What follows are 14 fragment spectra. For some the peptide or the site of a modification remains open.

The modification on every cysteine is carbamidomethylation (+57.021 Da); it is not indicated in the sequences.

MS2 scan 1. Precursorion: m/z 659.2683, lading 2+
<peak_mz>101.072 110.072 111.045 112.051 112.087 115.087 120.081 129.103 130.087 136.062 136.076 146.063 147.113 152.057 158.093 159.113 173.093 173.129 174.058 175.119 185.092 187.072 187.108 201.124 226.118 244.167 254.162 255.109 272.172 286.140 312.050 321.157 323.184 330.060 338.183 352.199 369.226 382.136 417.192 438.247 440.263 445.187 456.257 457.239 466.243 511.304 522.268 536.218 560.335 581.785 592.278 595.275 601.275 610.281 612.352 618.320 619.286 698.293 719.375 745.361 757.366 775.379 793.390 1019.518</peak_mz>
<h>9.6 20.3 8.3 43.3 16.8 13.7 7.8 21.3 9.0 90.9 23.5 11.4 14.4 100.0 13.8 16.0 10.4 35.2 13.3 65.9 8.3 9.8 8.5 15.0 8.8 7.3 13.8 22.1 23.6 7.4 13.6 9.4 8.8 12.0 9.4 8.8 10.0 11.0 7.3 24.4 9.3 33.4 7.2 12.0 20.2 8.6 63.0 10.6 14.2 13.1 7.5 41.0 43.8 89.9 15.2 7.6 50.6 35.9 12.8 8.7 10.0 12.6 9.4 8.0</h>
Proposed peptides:
1. [Acetyl]-MDRPSS[Phospho]PSYR: 70%
2. [Acetyl]-MDRPS[Phospho]SPSYR: 25%
The fragments leave the site open.
Protein match: Uncharacterized protein (NCU02362, Q7S4W4) | Location: 1-10 | Species: Neurospora crassa | Measured neutral mass: 1316.522 Da
Fragment matches for the first candidate:
ion	m/z
immonium R-NH3	112.087
immonium Y	136.076
a1	146.063
y1-NH3	158.093
b1	174.058
y1	175.119
y2-NH3	321.157
y2	338.183
a3	417.192
b3	445.187
y8-H3PO4++	466.243
y4	522.268
precursor-H3PO4++	610.281
b6-H3PO4	698.293
y7-H3PO4	775.379

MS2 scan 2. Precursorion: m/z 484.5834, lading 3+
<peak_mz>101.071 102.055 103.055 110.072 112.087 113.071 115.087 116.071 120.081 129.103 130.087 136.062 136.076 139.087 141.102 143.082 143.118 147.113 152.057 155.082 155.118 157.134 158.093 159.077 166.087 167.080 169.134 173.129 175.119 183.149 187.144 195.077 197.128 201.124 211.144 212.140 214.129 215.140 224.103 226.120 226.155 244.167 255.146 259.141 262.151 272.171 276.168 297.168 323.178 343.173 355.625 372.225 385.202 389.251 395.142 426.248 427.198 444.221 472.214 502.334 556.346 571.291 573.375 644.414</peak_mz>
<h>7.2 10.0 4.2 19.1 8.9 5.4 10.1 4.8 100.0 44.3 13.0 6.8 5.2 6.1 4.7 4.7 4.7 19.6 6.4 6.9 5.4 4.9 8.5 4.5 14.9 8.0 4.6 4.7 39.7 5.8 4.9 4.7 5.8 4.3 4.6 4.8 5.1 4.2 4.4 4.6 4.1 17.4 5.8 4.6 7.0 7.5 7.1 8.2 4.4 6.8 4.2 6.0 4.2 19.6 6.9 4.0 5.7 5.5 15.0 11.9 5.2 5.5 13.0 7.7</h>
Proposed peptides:
1. GRT[Phospho]PGTGTAAILTR: 90%
Explained intensity: 25% | Protein match: Proteasome subunit alpha type (pca-4, U9W2Y4) | Location: 248-261 | Species: Neurospora crassa | Measured neutral mass: 1450.728 Da
Fragment matches:
ion	m/z
immonium R-NH3	112.087
y1-NH3	158.093
y1	175.119
b2	214.129
b5-H3PO4++	226.120
y2-NH3	259.141
y2	276.168
b3-H3PO4	297.168
y3-NH3	372.225
y3	389.251
b3	395.142
y4	502.334
y5-NH3	556.346
y5	573.375
y6	644.414

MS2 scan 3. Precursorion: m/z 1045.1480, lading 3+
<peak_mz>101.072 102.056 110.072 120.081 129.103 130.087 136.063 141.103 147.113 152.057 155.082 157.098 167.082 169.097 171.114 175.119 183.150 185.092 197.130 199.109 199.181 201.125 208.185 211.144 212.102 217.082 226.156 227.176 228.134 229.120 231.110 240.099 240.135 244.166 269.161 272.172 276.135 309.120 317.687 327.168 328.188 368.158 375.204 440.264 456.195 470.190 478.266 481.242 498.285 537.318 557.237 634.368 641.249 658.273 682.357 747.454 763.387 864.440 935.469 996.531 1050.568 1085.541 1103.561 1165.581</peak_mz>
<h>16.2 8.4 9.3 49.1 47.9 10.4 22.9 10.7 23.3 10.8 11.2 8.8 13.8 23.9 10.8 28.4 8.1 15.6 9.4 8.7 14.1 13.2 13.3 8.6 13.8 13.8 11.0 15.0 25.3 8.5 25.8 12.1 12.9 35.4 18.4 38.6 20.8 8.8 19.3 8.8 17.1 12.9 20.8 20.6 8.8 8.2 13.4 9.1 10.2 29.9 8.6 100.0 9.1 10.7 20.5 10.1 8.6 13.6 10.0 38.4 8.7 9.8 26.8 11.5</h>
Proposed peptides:
1. LIFQVCGVSSPSPSSESST[Phospho]PAATSDDVSIK: 15%
2. LIFQVCGVSS[Phospho]PSPSSESSTPAATSDDVSIK: 10%
3. LIFQVCGVSSPS[Phospho]PSSESSTPAATSDDVSIK: 10%
4. LIFQVCGVSSPSPSSESS[Phospho]TPAATSDDVSIK: 5%
The fragments leave the site open.
Measured neutral mass: 3132.422 Da
Fragment matches for the first candidate:
ion	m/z
immonium Q	101.072
immonium E	102.056
immonium F	120.081
y1-H2O	129.103
y1-NH3	130.087
y1	147.113
a2	199.181
b2	227.176
y7	763.387
y8	864.440
y9	935.469
y11-H2O	1085.541
y11	1103.561

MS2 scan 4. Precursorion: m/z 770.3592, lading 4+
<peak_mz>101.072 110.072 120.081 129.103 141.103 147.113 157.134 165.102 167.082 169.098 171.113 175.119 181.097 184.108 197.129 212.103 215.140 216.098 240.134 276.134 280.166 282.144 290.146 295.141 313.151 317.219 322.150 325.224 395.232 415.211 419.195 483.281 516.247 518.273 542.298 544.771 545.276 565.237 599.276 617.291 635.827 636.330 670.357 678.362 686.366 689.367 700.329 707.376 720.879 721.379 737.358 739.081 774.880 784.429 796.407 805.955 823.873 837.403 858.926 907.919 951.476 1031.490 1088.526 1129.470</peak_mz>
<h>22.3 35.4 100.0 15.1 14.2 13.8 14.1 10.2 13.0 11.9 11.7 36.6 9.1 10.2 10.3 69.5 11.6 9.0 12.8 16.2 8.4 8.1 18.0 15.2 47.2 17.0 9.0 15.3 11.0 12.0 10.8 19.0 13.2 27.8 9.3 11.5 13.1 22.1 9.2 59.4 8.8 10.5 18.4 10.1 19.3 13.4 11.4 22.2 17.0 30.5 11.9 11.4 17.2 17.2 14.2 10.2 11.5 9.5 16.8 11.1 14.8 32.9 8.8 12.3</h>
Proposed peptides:
1. LAPNTPPSLFQPAPSHIT[Phospho]PPHT[Phospho]PTEDR: 70%
2. LAPNTPPSLFQPAPS[Phospho]HITPPHT[Phospho]PTEDR: 15%
The fragments leave the site open.
Protein match: Trehalose phosphate synthase (NCU00793, Q7SFT8) | Location: 39-65 | Species: Neurospora crassa | Measured neutral mass: 3077.408 Da
Fragment matches for the first candidate:
ion	m/z
immonium Q	101.072
immonium H	110.072
immonium F	120.081
a2	157.134
y1	175.119
PPS internal	282.144
y2	290.146
PNT-H2O internal	295.141
PNT internal	313.151
PSH internal	322.150
PPSL internal	395.232
y9-H3PO4++	516.247
PPSLF internal	542.298
y9++	565.237
y5-H2O	599.276
y5	617.291
PPSLFQ internal	670.357
y6-H3PO4	700.329
y14-H3PO4++	823.873
y16-H3PO4++	907.919
y9-H3PO4	1031.490
y9	1129.470

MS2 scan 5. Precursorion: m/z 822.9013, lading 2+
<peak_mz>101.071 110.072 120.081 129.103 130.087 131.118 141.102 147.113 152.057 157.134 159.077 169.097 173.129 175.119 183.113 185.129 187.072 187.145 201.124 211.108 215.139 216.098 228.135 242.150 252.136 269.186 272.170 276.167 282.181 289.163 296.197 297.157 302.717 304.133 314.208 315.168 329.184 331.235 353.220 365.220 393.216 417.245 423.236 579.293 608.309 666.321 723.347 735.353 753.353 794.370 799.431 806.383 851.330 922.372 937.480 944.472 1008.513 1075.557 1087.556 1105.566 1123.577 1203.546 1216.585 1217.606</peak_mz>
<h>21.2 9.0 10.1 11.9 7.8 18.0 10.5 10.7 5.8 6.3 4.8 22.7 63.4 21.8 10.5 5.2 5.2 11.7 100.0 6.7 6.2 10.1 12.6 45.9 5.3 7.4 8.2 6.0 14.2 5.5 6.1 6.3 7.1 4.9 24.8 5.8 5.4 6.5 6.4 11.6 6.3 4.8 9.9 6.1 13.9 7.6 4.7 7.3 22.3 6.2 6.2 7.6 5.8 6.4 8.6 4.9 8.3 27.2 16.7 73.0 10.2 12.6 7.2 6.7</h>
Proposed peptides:
1. SLIQPALASSS[Phospho]SFTR: 45%
2. SLIQPALASSSS[Phospho]FTR: 40%
3. SLIQPALASS[Phospho]SSFTR: 10%
The fragments leave the site open.
Protein match: Kinase (NCU03546, Q1K5C9) | Location: 876-890 | Species: Neurospora crassa | Measured neutral mass: 1643.788 Da
Fragment matches for the first candidate:
ion	m/z
immonium Q	101.071
immonium F	120.081
PA-CO internal	141.102
AL-CO internal	157.134
AS internal	159.077
PA internal	169.097
a2	173.129
y1	175.119
b2-H2O	183.113
AL internal	185.129
b2	201.124
IQ internal	242.150
y2	276.167
PAL internal	282.181
b3-H2O	296.197
QPA internal	297.157
b3	314.208
PALA internal	353.220
y3	423.236
y5-H3PO4	579.293
y6-H3PO4	666.321
y7-H3PO4	753.353
y7	851.330
y8	922.372
y9-H3PO4	937.480
y10-H3PO4	1008.513
y11-H3PO4	1105.566
y11	1203.546

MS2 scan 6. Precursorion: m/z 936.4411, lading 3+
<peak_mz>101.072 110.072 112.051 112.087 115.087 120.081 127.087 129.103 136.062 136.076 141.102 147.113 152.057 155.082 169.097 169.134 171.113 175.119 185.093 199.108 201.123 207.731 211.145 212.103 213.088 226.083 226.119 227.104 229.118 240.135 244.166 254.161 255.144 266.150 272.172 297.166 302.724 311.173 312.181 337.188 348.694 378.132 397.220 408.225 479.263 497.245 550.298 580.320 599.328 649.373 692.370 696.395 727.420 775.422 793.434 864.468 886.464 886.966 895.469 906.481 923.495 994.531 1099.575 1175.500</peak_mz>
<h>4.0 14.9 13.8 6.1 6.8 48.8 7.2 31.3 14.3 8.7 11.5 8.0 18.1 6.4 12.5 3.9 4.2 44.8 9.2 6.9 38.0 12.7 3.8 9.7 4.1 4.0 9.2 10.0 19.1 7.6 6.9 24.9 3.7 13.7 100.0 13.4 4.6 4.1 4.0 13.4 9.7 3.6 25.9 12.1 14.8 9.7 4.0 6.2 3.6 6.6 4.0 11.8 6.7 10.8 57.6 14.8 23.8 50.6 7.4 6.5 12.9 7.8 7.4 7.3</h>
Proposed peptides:
1. RPSIATTS[Phospho]SSQNLDNGSFAPPSSIHR: 25%
2. RPSIATTSS[Phospho]SQNLDNGSFAPPSSIHR: 15%
3. RPSIATTSSS[Phospho]QNLDNGSFAPPSSIHR: 15%
4. RPS[Phospho]IATTSSSQNLDNGSFAPPSSIHR: 10%
The fragments leave the site open.
Measured neutral mass: 2806.301 Da
Fragment matches for the first candidate:
ion	m/z
immonium Q	101.072
immonium H	110.072
immonium R-NH3	112.087
immonium F	120.081
y1	175.119
b2	254.161
APP internal	266.150
y2	312.181
y6++	348.694
y7++	397.220
y5	599.328
b7	727.420
y7-H2O	775.422
y7	793.434
y8	864.468

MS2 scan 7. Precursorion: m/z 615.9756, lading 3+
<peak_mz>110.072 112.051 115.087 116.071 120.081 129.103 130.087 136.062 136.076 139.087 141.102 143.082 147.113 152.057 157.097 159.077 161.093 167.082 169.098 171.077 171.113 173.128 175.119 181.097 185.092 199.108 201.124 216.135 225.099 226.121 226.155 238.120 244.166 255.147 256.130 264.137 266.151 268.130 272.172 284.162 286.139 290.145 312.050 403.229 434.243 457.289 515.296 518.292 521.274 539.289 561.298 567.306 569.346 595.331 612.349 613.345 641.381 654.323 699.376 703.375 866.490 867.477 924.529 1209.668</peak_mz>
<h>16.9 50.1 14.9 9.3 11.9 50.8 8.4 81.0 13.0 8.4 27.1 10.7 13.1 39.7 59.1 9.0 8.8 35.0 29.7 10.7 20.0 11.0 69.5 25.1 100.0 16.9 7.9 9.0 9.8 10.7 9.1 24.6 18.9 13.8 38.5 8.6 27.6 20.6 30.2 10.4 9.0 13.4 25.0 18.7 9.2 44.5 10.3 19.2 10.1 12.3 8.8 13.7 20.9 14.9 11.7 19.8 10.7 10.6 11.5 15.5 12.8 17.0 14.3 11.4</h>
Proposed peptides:
1. SPAPSVPTSPTLSS[Phospho]PGKR: 65%
2. SPAPSVPTSPTLS[Phospho]SPGKR: 20%
The fragments leave the site open.
Protein match: Major facilitator superfamily (MFS) profile domain-containing protein (NCU09069, V5INY1) | Location: 339-356 | Species: Neurospora crassa | Measured neutral mass: 1844.905 Da
Fragment matches for the first candidate:
ion	m/z
a2	157.097
b2-H2O	167.082
y1	175.119
b2	185.092
b3-H2O	238.120
b3	256.130
PAP internal	266.151
PTS-H2O internal	268.130
PSV internal	284.162
PTS internal	286.139
y4	457.289
b6-H2O	521.274
b6	539.289
y6-H3PO4	613.345
y12++	654.323
y9-H3PO4	924.529
y12-H3PO4	1209.668

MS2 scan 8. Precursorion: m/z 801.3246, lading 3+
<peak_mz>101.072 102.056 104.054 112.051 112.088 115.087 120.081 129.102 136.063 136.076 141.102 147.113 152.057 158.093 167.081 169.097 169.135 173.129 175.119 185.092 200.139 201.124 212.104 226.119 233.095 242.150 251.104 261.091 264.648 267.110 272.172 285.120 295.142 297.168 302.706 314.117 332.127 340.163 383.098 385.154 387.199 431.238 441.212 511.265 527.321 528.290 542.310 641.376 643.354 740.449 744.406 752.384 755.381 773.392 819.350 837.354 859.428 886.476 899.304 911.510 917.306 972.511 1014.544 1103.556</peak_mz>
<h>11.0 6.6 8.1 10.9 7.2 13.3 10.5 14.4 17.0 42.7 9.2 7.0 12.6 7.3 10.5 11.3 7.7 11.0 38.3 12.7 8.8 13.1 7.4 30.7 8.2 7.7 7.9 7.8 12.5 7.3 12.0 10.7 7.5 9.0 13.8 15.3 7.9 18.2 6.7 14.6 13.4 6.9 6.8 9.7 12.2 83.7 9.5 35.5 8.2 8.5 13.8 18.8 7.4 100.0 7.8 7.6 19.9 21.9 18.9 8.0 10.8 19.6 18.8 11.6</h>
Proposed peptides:
1. S[Phospho]SGAST[Phospho]PNYGMDYGNVLPAGQR: 20%
2. SS[Phospho]GAST[Phospho]PNYGMDYGNVLPAGQR: 20%
3. SS[Phospho]GASTPNYGMDY[Phospho]GNVLPAGQR: 10%
4. S[Phospho]SGASTPNYGMDY[Phospho]GNVLPAGQR: 10%
The fragments leave the site open.
Measured neutral mass: 2400.952 Da
Fragment matches for the first candidate:
ion	m/z
immonium Q	101.072
immonium M	104.054
immonium R-NH3	112.088
immonium Y	136.076
y1-NH3	158.093
y1	175.119
PAG internal	226.119
y5++	264.648
b4-H3PO4	285.120
b4	383.098
y4	431.238
y5-NH3	511.265
y5	528.290
y6	641.376
y7	740.449
y9	911.510

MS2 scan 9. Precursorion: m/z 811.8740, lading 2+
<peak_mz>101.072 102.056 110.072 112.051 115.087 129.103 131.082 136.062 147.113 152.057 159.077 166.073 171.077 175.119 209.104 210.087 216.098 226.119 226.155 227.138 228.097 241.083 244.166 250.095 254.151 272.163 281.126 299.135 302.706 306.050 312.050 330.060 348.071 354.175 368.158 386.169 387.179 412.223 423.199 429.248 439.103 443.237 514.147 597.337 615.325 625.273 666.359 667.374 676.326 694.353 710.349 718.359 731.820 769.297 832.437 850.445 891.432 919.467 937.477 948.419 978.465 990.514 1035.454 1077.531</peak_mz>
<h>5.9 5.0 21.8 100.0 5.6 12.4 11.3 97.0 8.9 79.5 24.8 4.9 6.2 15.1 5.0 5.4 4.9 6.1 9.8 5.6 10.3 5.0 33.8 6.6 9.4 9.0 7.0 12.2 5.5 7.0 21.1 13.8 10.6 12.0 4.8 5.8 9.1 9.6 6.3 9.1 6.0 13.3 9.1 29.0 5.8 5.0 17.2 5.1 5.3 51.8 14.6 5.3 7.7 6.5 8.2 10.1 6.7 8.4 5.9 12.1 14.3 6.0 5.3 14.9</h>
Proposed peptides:
1. SALGTSASPSS[Phospho]PAGQPK: 95%
Explained intensity: 26% | Protein match: tRNA (guanine(10)-N(2))-methyltransferase (NCU04407, Q7RZ67) | Location: 283-299 | Species: Neurospora crassa | Measured neutral mass: 1621.733 Da
Fragment matches:
ion	m/z
immonium Q	101.072
y1-H2O	129.103
a2	131.082
y1	147.113
b2	159.077
PAG internal	226.119
y2-H2O	226.155
y2-NH3	227.138
y2	244.166
b3-H2O	254.151
b3	272.163
b5-H2O	412.223
y4	429.248
y6	597.337
y7-H3PO4	666.359
y9-H3PO4	850.445
y10-H3PO4	937.477
y9	948.419
y10	1035.454

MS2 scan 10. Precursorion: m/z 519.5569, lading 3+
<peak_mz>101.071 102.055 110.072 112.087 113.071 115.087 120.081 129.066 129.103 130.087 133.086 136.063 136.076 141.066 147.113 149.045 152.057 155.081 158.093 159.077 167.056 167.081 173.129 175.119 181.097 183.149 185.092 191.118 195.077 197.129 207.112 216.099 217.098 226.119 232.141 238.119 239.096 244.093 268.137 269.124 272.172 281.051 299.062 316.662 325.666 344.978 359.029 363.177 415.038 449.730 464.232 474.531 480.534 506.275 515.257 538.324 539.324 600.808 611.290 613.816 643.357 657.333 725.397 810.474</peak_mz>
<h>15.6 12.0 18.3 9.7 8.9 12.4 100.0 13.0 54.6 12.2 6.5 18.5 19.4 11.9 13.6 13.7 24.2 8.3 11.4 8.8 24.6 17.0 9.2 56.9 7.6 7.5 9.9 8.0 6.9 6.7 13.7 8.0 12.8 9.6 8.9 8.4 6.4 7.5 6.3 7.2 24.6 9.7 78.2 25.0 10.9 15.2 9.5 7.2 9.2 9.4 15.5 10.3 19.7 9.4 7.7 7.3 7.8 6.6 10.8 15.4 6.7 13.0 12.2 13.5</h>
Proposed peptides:
1. GTPPQSS[Phospho]GGPFTGMR: 40%
2. GTPPQS[Phospho]SGGPFTGMR: 30%
3. GT[Phospho]PPQSSGGPFTGMR: 15%
The fragments leave the site open.
Protein match: Autophagy-related protein 13 (NCU04840, Q7S6J5) | Location: 904-918 | Species: Neurospora crassa | Measured neutral mass: 1555.649 Da
Fragment matches for the first candidate:
ion	m/z
immonium Q	101.071
immonium R-NH3	112.087
immonium F	120.081
b2-H2O	141.066
y1-NH3	158.093
b2	159.077
y1	175.119
b3-H2O	238.119
y3	363.177
y4	464.232
y5	611.290

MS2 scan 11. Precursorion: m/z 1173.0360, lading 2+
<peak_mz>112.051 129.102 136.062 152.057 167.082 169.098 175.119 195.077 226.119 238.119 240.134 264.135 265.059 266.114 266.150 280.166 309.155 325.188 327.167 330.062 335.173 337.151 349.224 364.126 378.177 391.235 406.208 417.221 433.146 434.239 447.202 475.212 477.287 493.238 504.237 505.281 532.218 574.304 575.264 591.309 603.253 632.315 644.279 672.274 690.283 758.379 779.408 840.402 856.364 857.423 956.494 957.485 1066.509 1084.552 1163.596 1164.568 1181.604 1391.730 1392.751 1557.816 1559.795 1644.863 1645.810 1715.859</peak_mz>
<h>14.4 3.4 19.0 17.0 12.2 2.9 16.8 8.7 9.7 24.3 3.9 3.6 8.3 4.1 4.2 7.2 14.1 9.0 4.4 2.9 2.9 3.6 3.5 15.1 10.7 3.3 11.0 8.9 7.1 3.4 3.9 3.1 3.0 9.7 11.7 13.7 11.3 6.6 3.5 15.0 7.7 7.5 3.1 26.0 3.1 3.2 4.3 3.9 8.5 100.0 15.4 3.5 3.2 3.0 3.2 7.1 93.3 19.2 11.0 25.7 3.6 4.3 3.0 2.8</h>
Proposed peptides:
1. VPS[Phospho]PAASPS[Phospho]PIPQVPQQSGGQR: 98%
Explained intensity: 67% | Protein match: MIF4G domain-containing protein (NCU07868, U9WGE0) | Location: 149-170 | Species: Neurospora crassa | Measured neutral mass: 2344.057 Da
Fragment matches:
ion	m/z
PA internal	169.098
y1	175.119
PQ internal	226.119
PAA internal	240.134
PS[Phospho] internal	265.059
b3-H3PO4	266.150
PQV internal	325.188
PAAS internal	327.167
b3	364.126
y4	417.221
PS[Phospho]PA internal	433.146
b5-H3PO4	434.239
b6-H3PO4	505.281
b5	532.218
a6	575.264
y11++	591.309
b6	603.253
y6	632.315
b7-H2O	672.274
b7	690.283
y15-H3PO4++	779.408
y8-NH3	840.402
b9-H3PO4	856.364
y8	857.423
y9	956.494
b11-H3PO4	1066.509
y10	1084.552
y11-H2O	1163.596
y11-NH3	1164.568
y11	1181.604
y13	1391.730
y15-H3PO4	1557.816
y16-H3PO4	1644.863

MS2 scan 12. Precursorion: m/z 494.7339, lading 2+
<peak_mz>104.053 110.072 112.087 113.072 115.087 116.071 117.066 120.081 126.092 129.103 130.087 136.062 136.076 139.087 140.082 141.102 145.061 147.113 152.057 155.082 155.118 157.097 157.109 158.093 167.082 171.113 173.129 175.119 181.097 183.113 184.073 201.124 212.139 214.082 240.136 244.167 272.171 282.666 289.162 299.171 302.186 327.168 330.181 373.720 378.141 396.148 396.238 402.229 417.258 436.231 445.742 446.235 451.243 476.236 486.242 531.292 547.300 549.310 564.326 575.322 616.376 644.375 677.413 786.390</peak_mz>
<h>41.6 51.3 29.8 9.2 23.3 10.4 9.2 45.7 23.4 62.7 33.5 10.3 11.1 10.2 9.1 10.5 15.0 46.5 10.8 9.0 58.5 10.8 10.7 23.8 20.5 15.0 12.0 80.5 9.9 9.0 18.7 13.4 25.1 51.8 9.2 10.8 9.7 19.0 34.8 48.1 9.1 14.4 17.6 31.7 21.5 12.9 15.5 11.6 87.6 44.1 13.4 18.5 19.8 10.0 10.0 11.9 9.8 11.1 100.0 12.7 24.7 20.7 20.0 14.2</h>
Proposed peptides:
1. SGS[Phospho]LFGGRK: 99%
Explained intensity: 39% | Protein match: non-specific serine/threonine protein kinase (stk-16, V5IQZ8) | Location: 907-915 | Species: Neurospora crassa | Measured neutral mass: 987.453 Da
Fragment matches:
ion	m/z
immonium R-NH3	112.087
a2	117.066
immonium F	120.081
y1-H2O	129.103
y1-NH3	130.087
b2	145.061
y1	147.113
b3-H3PO4	214.082
y5++	282.666
b4-H3PO4	327.168
y7-H3PO4++	373.720
y8-H3PO4++	402.229
y4	417.258
precursor-H3PO4++	445.742
y5-NH3	547.300
y5	564.326
y6	677.413

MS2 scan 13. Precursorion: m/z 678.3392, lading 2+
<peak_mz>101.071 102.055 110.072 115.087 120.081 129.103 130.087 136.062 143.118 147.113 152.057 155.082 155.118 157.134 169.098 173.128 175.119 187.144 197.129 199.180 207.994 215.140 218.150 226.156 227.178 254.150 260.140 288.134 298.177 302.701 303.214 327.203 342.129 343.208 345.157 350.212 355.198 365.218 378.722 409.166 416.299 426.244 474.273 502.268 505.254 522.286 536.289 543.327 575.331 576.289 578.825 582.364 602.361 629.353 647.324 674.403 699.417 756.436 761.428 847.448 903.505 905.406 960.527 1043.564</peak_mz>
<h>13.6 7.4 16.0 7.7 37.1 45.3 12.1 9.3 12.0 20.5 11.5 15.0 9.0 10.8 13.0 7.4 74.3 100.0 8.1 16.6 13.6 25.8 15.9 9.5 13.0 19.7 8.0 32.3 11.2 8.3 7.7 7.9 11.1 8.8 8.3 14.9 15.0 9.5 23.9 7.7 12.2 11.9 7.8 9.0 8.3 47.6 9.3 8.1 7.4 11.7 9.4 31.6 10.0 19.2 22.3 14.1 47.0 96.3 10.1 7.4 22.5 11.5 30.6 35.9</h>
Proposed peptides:
1. LS[Phospho]SLNFASLPAR: 55%
2. LSS[Phospho]LNFASLPAR: 35%
The fragments leave the site open.
Protein match: Inner centromere protein ARK-binding domain-containing protein (NCU05211, Q7S9C3) | Location: 524-535 | Species: Neurospora crassa | Measured neutral mass: 1354.664 Da
Fragment matches for the first candidate:
ion	m/z
immonium F	120.081
y1	175.119
y3	343.208
y5	543.327
precursor-H3PO4++	629.353
y7	761.428

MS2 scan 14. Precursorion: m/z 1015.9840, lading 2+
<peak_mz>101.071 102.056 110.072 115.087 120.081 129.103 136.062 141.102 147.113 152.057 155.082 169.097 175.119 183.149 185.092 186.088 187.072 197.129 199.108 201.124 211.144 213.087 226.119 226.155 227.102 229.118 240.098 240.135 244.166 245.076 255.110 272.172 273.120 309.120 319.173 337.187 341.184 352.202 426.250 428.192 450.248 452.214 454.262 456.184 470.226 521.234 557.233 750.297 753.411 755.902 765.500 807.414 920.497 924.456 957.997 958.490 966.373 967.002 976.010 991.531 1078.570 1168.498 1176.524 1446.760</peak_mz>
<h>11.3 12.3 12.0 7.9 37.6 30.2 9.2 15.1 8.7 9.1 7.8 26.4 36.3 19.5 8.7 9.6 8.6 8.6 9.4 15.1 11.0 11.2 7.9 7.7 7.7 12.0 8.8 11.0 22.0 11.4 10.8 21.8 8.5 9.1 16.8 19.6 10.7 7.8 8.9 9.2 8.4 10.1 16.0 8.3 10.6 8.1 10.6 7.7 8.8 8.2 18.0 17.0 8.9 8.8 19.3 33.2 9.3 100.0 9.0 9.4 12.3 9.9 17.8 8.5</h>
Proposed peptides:
1. QGSLTGES[Phospho]LSALTQQFQR: 95%
Explained intensity: 32% | Protein match: Spindle poison sensitivity protein Scp3 (NCU05007, Q7RWD0) | Location: 491-508 | Species: Neurospora crassa | Measured neutral mass: 2029.953 Da
Fragment matches:
ion	m/z
a1	101.071
immonium E	102.056
immonium F	120.081
y1	175.119
b2	186.088
b3-H2O	255.110
b3	273.120
y3	450.248
b5-NH3	470.226
y6	807.414
y7	920.497
precursor-H3PO4++	967.002
y8	991.531
y9	1078.570

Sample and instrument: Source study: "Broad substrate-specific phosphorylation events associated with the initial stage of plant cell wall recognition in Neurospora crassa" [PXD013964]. This sample is of Neurospora crassa origin. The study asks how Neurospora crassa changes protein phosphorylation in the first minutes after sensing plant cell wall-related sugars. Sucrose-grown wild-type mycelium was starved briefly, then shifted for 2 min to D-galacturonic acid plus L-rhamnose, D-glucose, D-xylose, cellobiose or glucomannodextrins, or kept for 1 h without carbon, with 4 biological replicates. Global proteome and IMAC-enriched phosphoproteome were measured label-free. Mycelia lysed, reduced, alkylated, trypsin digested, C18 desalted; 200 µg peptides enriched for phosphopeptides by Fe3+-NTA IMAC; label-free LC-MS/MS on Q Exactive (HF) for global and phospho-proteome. The protease used was trypsin.